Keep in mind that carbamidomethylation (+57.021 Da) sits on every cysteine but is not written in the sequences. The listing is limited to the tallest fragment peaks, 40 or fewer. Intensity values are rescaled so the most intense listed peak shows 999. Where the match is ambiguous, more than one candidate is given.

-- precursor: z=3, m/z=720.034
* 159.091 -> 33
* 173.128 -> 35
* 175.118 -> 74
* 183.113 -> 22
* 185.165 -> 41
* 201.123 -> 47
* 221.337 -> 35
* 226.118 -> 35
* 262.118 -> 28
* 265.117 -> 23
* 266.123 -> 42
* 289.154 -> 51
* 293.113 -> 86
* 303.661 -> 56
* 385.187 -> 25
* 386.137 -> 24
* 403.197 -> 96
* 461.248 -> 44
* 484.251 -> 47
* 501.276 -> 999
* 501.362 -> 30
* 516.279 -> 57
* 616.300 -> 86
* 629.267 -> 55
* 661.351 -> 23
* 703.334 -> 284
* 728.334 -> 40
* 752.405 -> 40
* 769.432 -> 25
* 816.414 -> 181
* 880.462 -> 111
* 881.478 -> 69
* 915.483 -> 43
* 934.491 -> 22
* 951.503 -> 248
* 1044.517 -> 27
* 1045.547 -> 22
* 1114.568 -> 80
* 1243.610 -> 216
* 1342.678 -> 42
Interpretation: (fo)-LFNLVHQAYEVLSDPQTR
Conf.: 0.85
Matched intensity: 85%
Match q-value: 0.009
Protein match: DnaJ homolog subfamily C member 11 (DNAJC11, Q9NVH1)
Observed mass: 2157.080 Da
Residues the ladder does not order: L1-F2, V5-H6, P15-T17
Annotation: 175.12 is y1, 501.28 is y4, 616.30 is y5, 703.33 is y6, 816.41 is y7, 915.48 is y8, 1044.52 is y9, 289.15 is b2, 403.20 is b3, 516.28 is b4, 752.41 is b6, 880.46 is b7, 951.50 is b8, 1114.57 is b9, 1243.61 is b10, 1342.68 is b11, 484.25 is y4-NH3, 385.19 is b3-H2O, 173.13 is internal LS-CO, 183.11 is internal LS-H2O, 201.12 is internal LS, 226.12 is internal PQ, 262.12 is internal FN, 265.12 is internal YE-CO, 266.12 is internal HQ, 293.11 is internal YE

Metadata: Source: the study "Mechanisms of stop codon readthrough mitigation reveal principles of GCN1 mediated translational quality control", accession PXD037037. The study's record names Caenorhabditis elegans and Homo sapiens. Proteolytic enzyme: trypsin. Fragmentation: HCD; instrument: Q Exactive HF.